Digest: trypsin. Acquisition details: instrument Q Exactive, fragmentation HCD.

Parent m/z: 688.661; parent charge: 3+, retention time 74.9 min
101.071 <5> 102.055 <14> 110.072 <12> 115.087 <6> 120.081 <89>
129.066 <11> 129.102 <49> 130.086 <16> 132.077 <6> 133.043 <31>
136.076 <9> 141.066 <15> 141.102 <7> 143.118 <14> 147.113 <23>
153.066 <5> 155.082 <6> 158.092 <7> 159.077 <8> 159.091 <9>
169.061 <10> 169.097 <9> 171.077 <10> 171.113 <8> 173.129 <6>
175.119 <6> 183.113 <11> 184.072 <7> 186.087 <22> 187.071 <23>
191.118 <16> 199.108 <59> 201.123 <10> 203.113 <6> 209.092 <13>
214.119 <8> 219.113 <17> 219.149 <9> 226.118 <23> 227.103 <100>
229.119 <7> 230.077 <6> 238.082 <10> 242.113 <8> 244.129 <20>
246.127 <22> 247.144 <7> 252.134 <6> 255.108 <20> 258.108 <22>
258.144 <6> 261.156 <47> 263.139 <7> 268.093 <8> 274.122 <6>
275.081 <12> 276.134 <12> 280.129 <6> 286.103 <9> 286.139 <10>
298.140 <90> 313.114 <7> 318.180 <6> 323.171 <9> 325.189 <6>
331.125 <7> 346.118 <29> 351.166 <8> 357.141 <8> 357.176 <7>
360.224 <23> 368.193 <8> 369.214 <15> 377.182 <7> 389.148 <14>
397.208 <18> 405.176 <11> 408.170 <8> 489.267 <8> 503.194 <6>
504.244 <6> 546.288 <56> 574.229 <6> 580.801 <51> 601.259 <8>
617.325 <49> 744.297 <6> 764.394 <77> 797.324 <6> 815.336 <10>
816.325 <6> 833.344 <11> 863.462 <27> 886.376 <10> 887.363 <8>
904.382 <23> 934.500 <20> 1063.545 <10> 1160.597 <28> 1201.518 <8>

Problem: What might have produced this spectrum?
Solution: ANC(+57.02)IDSTAAPEAVFAGEVNK, probability 0.99

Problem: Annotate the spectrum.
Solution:
mz,ion
101.071,internal AG-CO
102.055,imm. E
120.081,imm. F
129.066,internal AG
129.102,y1-H2O
130.086,y1-NH3
133.043,imm. C(cam)
141.102,internal AP-CO
143.118,internal AV-CO
147.113,y1
158.092,a2
159.077,internal GE-CO
169.061,b2-NH3
169.097,internal AP
171.113,internal AV
186.087,b2
187.071,internal GE
191.118,internal FA-CO
199.108,internal PE-CO
201.123,internal ID-CO
209.092,internal PE-H2O
214.119,internal VN
219.113,internal FA
219.149,internal VF-CO
227.103,internal PE
229.119,internal ID
244.129,y2-NH3
246.127,internal C(+57.02)I-CO
247.144,internal VF
258.108,internal AGE
261.156,y2
274.122,internal C(+57.02)I
275.081,internal NC(+57.02)
276.134,internal FAG
280.129,internal APE-H2O
286.139,internal GEV
298.140,internal APE
318.180,internal AVF
346.118,b3
357.176,internal AGEV
360.224,y3
389.148,internal C(+57.02)ID
397.208,internal PEAV
405.176,internal FAGE
489.267,y4
503.194,internal NC(+57.02)ID
546.288,y5
574.229,b5
580.801,y11²⁺
617.325,y6
744.297,b7-H2O
764.394,y7
815.336,b8-H2O
816.325,b8-NH3
833.344,b8
863.462,y8
886.376,b9-H2O
887.363,b9-NH3
904.382,b9
934.500,y9
1063.545,y10
1160.597,y11
1201.518,b12

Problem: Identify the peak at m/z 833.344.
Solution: m/z: 833.344 | Ion: b8 | Description: the first 8 residues (ANCIDSTA), charge 1+